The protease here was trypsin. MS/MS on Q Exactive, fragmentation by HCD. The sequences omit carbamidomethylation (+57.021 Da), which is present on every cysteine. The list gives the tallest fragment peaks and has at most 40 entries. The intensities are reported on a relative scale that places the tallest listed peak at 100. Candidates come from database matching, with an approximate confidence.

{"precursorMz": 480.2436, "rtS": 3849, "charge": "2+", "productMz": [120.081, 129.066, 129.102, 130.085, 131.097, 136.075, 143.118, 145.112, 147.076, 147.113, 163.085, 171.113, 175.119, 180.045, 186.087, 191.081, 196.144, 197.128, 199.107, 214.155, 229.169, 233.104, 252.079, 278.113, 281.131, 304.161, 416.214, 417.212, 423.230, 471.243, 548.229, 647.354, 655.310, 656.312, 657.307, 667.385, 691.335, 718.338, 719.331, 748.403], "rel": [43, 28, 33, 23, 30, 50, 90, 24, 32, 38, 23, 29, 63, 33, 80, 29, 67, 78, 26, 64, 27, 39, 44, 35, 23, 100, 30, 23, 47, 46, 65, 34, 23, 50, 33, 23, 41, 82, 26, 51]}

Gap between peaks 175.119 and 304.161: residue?
The separation is 129.042, consistent with glutamate (E) at residue mass 129.043.

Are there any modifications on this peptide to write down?
No, nothing to report.

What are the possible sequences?
QLGIEDER
Certainty: high

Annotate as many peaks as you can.
- 175.119: y1
- 214.155: a2
- 304.161: y2
- 416.214: y7++
- 548.229: y4
- 718.338: y6